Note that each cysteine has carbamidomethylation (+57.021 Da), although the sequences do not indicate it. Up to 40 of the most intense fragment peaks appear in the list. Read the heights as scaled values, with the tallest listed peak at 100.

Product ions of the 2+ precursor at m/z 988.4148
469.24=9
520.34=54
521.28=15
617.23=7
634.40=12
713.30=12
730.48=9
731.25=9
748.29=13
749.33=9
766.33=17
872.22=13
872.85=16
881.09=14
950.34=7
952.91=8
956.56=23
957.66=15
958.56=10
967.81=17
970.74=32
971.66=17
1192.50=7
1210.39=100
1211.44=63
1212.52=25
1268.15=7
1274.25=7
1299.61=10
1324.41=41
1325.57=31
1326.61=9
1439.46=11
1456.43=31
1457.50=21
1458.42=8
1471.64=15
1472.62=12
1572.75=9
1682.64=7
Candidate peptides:
  SQSTTFNPDDM[Oxidation]SEPEFK, 0.90
Modifications: oxidation on M11 | Elemental formula: C83H122N20O34S | Monoisotopic mass: 1974.8153 Da | Precursor mass error: -0.1 ppm | Matched intensity: 64% | Bond coverage: 7 of 16 | Protein: Liprin-beta-1 (PPFIBP1, Q86W92) | Residues: 599-615 | Residues the ladder does not order: S1-Q2, S3-T4, P8-E13, P14-E15, F16-K17
Peaks accounted for:
1210.39: y10
1211.44: y10 isotope
520.34: y4
1324.41: y11
1456.43: b13
1325.57: y11 isotope
1457.50: b13 isotope
766.33: b7
1471.64: y12
521.28: y4 isotope
881.09: y15++
748.29: b7-H2O
1472.62: y12 isotope
634.40: b6-H2O
1439.46: b13-NH3
1572.75: y13
1682.64: b15
1192.50: y10-H2O
950.34: a9

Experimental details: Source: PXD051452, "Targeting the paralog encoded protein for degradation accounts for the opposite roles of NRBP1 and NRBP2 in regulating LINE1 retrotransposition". The sample is from Homo sapiens. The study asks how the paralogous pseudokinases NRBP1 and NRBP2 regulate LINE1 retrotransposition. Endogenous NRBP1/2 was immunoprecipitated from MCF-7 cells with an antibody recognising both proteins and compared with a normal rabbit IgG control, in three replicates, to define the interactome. Conditions of this sample: strain: MCF-7; material: cells; extract: immunoprecipitate, in-gel trypsin digest. Protease for the digest: trypsin. MS2 resolution: low (0.5 m/z tolerance).